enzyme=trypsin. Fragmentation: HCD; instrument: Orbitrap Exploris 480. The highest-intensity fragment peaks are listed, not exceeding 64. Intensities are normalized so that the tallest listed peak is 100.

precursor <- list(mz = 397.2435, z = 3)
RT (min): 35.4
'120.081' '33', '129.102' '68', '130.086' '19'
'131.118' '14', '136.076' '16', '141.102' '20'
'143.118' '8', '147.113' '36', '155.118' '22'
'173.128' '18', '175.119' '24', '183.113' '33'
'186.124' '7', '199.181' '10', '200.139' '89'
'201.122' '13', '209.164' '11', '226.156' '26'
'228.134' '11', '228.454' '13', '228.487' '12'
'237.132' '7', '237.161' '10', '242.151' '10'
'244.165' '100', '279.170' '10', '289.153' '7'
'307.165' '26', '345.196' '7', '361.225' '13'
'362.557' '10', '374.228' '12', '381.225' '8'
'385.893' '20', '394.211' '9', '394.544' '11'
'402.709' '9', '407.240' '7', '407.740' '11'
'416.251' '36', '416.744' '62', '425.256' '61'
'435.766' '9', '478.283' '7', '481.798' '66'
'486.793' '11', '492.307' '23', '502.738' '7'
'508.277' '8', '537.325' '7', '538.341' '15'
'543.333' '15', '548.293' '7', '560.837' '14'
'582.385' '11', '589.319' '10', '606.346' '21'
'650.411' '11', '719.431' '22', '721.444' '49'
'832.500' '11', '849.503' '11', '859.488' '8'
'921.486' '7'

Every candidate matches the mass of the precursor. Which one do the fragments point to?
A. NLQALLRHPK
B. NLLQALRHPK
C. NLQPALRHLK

B
Matches among the b and y ions: 8 for A, 12 for B and 4 for C.

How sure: confident, 99%
Assigned peaks:
* 129.102 = y1-H2O
* 130.086 = y1-NH3
* 147.113 = y1
* 200.139 = a2
* 226.156 = y2-H2O
* 228.134 = b2
* 242.151 = int. LQ
* 244.165 = y2
* 361.225 = y6 2+
* 381.225 = y3
* 416.744 = y7-NH3 2+
* 425.256 = y7 2+
* 481.798 = y8 2+
* 537.325 = y4
* 538.341 = y9 2+
* 650.411 = y5
* 721.444 = y6
* 849.503 = y7